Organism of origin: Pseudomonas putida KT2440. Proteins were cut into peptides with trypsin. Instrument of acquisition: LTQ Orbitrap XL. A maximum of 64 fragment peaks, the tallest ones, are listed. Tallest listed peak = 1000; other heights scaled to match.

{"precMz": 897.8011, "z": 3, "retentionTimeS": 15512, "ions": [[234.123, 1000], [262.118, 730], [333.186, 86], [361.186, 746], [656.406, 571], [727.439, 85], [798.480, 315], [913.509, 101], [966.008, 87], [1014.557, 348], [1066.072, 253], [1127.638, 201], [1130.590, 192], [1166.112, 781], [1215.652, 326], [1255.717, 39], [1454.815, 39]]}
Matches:
* NFVAESLEEAFAQKLTDAAPLIASR	0.35
* NFVAESIEEAFAQKLTDAAPLIASR	0.35
* NFVAESLEQAFAEKLTDAAPLIASR	0.25
Measured neutral mass: 2690.381 Da
Fragment matches for the leading candidate: 234.123 is a2, 1166.112 is y22^2, 361.186 is b3, 262.118 is b2, 656.406 is y6, 1014.557 is y10, 798.480 is y8, 1066.072 is y20^2, 1127.638 is y11, 1130.590 is y21^2, 913.509 is y9, 966.008 is y18^2, 333.186 is y3, 727.439 is y7, 1255.717 is y12, 1454.815 is y14